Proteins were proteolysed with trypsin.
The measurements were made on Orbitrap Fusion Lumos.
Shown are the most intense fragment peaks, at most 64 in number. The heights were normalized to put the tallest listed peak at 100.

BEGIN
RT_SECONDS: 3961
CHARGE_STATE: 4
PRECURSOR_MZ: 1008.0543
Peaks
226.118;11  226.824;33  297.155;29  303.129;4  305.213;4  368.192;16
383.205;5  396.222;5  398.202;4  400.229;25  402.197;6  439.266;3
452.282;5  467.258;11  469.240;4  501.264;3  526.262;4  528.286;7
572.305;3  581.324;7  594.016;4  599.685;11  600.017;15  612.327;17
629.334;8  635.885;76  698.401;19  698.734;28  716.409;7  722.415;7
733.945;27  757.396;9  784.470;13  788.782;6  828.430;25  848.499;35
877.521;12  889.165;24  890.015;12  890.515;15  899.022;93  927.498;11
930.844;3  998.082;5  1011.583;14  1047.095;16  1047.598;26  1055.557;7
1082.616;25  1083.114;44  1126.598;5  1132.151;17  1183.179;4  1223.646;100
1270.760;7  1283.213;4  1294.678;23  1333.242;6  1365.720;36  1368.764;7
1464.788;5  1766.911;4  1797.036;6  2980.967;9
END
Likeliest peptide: (+304.21)-FEVGTK(+304.21)PVTQTPQAAVTSNVAAPAQVAQTQPQR 99%
Formula: C164[13C]14H292N46[15N]4O55 | Intensity explained: 79% | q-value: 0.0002 | Order taken from the database: V3-K6, P7-V8, P12-Q13, T17-N19, P31-R33
Ion assignments: internal-PQ 226.118; internal-PQA 297.155; internal-TSN 303.129; intact tag 305.213; internal-PQAA 368.192; y3-NH3 383.205; internal-PAQV 396.222; internal-TPQA 398.202; y3 400.229; internal-VTSN 402.197; b1 452.282; internal-PQAAV 467.258; y4 528.286; b2 581.324; y11²⁺ 612.327; y5 629.334; b6²⁺ 635.885; b8²⁺ 733.945; y6 757.396; b9²⁺ 784.470; y7 828.430; b10²⁺ 848.499; b11-H2O²⁺ 890.015; b11-NH3²⁺ 890.515; b11²⁺ 899.022; y8 927.498; b13²⁺ 1011.583; b14²⁺ 1047.095; b14²⁺ 13C 1047.598; y9 1055.557; b15²⁺ 1082.616; b15²⁺ 13C 1083.114; y10 1126.598; b16²⁺ 1132.151; y11 1223.646; b6 1270.760; b19²⁺ 1283.213; y12 1294.678; y13 1365.720; y14 1464.788; y17 1766.911; b11 1797.036